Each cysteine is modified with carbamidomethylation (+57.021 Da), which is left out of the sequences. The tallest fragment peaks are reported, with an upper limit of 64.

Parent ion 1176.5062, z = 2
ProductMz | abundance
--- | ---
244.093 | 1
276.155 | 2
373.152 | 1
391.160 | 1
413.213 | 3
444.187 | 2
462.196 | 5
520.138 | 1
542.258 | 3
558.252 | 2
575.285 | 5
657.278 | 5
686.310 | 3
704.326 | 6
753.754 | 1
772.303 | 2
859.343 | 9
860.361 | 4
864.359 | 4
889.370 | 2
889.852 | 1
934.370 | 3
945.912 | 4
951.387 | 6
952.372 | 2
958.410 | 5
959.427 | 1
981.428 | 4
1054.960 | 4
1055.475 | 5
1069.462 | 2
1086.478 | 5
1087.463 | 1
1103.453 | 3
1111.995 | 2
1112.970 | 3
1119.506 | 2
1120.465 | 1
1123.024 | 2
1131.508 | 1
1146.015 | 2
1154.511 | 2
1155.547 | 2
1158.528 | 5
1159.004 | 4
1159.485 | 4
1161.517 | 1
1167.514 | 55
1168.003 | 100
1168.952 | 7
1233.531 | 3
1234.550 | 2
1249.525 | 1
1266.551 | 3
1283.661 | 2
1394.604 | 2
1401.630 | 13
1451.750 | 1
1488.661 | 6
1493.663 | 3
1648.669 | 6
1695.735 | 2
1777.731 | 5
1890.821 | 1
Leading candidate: ENFALECSPAFQVSDDEHEK [very strong]
Mods: only the fixed ones
Monoisotopic mass: 2351.0012 Da
Error: -1.4 ppm
Bonds covered: 18 of 19
Order not fixed by the main ion series: P9-A10
Peak annotations:
- b_2, 244.09
- y_2, 276.16
- b_3-H2O, 373.15
- b_3, 391.16
- y_3, 413.21
- b_4-H2O, 444.19
- b_4, 462.20
- y_4, 542.26
- b_5-NH3, 558.25
- b_5, 575.29
- y_5, 657.28
- b_6-H2O, 686.31
- b_6, 704.33
- y_6, 772.30
- y_7, 859.34
- b_7, 864.36
- y_15 2+, 889.37
- b_8-NH3, 934.37
- y_16 2+, 945.91
- b_8, 951.39
- y_8, 958.41
- y_17 2+, 981.43
- y_18 2+, 1054.96
- y_9, 1086.48
- b_19 2+, 1103.45
- y_19 2+, 1112.00
- precursor-H2O 2+, 1167.51
- precursor-NH3 2+, 1168.00
- y_10, 1233.53
- b_11-NH3, 1249.53
- b_11, 1266.55
- b_12, 1394.60
- y_12, 1401.63
- y_13, 1488.66
- b_13, 1493.66
- y_14, 1648.67
- b_15, 1695.74
- y_15, 1777.73
- y_16, 1890.82

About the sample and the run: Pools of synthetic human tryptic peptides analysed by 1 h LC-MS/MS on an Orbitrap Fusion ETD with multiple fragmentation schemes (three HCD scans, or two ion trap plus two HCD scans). Conditions of this sample: run type: standard. Precursor fragmentation: HCD. Sample: chemically synthesised peptides.